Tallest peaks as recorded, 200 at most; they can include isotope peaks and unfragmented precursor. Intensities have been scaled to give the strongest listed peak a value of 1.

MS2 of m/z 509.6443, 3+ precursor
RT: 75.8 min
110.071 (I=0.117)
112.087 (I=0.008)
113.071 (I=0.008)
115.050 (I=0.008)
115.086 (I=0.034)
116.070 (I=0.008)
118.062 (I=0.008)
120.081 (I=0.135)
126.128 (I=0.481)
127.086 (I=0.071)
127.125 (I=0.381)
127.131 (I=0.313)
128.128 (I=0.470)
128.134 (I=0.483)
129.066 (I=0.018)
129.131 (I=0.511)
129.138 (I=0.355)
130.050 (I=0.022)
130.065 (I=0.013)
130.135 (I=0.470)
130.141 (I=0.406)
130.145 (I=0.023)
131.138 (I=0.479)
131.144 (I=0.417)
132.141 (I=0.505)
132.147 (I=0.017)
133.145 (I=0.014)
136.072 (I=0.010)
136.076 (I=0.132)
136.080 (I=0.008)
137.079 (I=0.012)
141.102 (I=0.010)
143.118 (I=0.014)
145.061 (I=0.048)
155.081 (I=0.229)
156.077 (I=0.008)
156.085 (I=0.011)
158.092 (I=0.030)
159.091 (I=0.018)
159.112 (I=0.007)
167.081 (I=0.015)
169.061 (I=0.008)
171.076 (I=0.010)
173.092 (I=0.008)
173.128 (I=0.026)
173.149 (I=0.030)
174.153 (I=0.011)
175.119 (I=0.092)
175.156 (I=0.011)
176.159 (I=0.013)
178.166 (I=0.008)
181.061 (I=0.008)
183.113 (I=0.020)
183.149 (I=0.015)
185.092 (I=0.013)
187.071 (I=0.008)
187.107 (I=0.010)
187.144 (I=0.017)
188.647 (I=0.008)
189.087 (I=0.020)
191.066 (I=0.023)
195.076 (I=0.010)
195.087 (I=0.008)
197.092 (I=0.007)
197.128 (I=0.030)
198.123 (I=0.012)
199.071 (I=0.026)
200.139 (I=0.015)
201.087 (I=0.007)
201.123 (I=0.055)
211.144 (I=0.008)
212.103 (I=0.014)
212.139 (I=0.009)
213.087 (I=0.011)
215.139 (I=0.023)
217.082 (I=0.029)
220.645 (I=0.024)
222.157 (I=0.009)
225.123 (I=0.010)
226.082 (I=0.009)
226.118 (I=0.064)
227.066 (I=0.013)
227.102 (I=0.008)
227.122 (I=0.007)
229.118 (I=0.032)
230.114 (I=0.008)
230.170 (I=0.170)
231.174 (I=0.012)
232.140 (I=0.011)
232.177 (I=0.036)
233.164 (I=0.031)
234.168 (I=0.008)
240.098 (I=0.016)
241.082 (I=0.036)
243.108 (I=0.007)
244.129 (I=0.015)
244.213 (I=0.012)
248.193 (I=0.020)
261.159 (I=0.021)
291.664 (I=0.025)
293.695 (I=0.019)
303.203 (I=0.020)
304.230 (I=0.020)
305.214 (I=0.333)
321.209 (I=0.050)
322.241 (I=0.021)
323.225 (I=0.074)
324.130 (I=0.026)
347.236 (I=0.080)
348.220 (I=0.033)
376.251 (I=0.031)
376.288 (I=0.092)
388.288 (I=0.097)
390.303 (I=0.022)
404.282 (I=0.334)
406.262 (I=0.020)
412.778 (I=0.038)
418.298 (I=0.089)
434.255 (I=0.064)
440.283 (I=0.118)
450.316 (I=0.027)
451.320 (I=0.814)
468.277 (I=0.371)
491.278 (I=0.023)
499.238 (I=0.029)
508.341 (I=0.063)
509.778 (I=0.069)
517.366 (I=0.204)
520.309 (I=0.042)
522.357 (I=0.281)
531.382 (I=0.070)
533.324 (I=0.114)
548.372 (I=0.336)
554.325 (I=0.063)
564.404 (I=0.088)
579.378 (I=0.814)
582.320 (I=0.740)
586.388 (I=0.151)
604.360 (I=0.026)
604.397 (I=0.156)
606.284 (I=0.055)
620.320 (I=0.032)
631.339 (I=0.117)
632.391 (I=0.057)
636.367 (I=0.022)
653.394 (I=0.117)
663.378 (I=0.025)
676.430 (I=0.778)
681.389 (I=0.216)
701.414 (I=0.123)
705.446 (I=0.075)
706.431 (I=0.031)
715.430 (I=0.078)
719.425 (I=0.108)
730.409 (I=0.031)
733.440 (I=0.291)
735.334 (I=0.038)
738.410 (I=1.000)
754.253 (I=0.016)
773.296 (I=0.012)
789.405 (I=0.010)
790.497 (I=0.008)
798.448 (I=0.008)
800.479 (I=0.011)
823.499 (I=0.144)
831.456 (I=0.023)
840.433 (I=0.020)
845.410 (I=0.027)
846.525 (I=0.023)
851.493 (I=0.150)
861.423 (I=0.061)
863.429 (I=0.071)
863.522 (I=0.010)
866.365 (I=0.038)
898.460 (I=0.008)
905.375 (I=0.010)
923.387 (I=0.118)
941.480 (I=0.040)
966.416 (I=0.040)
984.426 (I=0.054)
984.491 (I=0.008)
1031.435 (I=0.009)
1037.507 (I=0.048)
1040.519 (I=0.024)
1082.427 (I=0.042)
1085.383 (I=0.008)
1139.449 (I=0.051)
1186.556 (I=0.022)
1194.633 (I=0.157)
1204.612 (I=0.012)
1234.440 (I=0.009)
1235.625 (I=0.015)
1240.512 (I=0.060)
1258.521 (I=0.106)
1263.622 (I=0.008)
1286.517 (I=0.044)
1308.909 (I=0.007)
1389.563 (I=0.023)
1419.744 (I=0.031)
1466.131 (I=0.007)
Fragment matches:
451.320	y1 +K(+304.21)
522.357	y2 +A
579.378	y3 +G
676.430	y4 +P
468.277	b1 +(+304.21)-Y
582.320	b2 +N
681.389	b3 +V
738.410	b4 +G
851.493	b5 +L
663.378	b3-H2O
440.283	a1
554.325	a2
653.394	a3
823.499	a5
127.086	int PG-CO
129.066	int GA
155.081	int PG
183.149	int LP-CO
211.144	int LP
226.118	int PGA
136.076	immonium Y
305.214	tag ion
126.128	reporter ion
127.125	reporter ion
127.131	reporter ion
128.128	reporter ion
128.134	reporter ion
129.131	reporter ion
129.138	reporter ion
130.135	reporter ion
130.141	reporter ion
130.145	reporter ion
131.138	reporter ion
131.144	reporter ion
132.141	reporter ion
132.147	reporter ion
133.145	reporter ion
137.079	immonium Y iso1
156.085	int PG iso1
227.122	int PGA iso1
Peptide candidates:
1. (+304.21)-YNVGLPGAK(+304.21), secure
Mods: a TMTpro tag on the N-terminus and a TMTpro tag on K9 | Theoretical neutral mass: 1525.9114 Da | Source protein: Integrin alpha-2 (Itga2, Q62469) | Organism: Mus musculus | Specificity: one end was not made by the enzyme | Residues whose order the peaks leave open: none

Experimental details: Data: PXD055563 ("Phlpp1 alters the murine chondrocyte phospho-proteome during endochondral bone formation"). Biological source: Mus musculus. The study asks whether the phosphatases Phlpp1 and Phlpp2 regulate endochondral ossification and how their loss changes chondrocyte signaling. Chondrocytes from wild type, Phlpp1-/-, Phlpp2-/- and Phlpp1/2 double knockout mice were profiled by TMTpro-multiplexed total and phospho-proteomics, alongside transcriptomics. The sample: material: chondrocytes; extract: total protein (unenriched); fraction: 04. The peptides come from proteins digested with trypsin. Mass spectrometer: Orbitrap Fusion Lumos.